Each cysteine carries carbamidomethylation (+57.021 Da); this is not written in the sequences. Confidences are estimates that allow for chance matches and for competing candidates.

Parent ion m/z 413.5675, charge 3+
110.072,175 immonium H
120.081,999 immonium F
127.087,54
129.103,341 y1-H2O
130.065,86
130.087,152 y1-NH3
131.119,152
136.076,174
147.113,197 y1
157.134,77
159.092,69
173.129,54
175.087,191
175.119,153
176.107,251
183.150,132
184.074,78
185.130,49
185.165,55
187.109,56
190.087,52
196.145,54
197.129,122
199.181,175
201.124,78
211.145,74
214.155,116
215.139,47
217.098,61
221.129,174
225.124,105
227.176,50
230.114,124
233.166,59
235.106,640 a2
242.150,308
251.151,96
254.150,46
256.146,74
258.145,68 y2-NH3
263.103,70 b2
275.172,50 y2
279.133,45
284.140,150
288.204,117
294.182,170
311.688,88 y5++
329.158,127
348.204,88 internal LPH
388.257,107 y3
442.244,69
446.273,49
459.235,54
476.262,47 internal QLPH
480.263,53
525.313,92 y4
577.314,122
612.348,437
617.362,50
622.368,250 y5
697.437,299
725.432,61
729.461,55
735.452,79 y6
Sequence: DFLQLPHLQK
Estimated confidence: 99%
Competing matches: none
Modifications: none
Chemical formula: C58H91N15O15
Matched intensity: 39%
Cleavages seen: 7 of 9
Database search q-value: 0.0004
Protein's organism: Neurospora crassa
Measured neutral mass: 1237.681 Da
Residues whose order the peaks leave open: D1-F2, L3-Q4

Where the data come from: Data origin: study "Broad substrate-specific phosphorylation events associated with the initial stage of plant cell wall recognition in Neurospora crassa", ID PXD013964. The material is from Neurospora crassa. Conditions of this sample: strain: FGSC 2489; genotype: wild type; medium: Vogel's salts, pre-grown on 2% sucrose; treatment: cellobiose; dose: 0.5%; time: 2 minute. The protease here was trypsin. Spectra from Q Exactive.